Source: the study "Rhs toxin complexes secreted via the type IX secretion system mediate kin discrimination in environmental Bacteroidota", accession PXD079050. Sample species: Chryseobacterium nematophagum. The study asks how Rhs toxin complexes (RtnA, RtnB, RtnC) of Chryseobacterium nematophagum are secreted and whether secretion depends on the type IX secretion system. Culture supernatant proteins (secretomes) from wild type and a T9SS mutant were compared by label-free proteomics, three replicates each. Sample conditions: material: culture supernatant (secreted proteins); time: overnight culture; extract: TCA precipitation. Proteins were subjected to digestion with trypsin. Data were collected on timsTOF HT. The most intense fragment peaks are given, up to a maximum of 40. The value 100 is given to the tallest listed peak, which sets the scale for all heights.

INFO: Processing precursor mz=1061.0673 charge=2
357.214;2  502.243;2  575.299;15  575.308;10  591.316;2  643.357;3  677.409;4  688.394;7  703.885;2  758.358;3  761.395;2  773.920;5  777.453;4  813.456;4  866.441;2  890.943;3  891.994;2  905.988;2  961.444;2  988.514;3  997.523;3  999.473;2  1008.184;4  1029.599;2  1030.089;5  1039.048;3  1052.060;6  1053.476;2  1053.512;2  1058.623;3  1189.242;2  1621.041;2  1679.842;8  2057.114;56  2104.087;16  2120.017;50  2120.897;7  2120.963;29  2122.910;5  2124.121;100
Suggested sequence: IKVTPHHGGM(+15.99)PYVLPTETK (tentative)
Peaks accounted for:
y5: 575.308
y6: 688.394
b14^2: 773.920
y16^2: 890.943
p-18^2: 1052.060
y15: 1679.842